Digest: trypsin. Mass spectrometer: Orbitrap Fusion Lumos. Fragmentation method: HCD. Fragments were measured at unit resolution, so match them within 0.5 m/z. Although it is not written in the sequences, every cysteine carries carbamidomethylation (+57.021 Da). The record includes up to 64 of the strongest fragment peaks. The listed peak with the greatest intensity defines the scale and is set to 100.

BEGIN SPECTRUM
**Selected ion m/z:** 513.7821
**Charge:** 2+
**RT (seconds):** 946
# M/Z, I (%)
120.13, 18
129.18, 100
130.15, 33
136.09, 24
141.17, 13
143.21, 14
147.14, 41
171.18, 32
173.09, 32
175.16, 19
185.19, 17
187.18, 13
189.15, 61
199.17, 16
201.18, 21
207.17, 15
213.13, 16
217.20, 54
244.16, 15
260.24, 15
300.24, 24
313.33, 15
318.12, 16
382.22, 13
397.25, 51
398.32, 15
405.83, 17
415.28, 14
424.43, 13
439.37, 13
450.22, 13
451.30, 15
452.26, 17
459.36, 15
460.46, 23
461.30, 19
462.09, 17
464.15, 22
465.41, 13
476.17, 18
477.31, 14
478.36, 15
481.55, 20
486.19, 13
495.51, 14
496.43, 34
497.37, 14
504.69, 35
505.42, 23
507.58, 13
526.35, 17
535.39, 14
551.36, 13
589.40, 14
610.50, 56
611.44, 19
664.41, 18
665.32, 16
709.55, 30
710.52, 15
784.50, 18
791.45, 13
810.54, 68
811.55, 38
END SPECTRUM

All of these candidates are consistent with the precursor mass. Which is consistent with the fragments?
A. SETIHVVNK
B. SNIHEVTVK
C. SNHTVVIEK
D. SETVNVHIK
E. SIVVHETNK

(D)

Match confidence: near certain, 99%
Marked peaks: 147.14 y1, 260.24 y2, 397.25 y3, 496.43 y4, 610.50 y5, 709.55 y6, 810.54 y7, 405.83 y7++, 217.20 b2, 318.12 b3, 129.18 y1-H2O, 199.17 b2-H2O, 300.24 b3-H2O, 189.15 a2, 504.69 parent-H2O++, 398.32 y3 M+1, 497.37 y4 M+1, 611.44 y5 M+1, 710.52 y6 M+1, 811.55 y7 M+1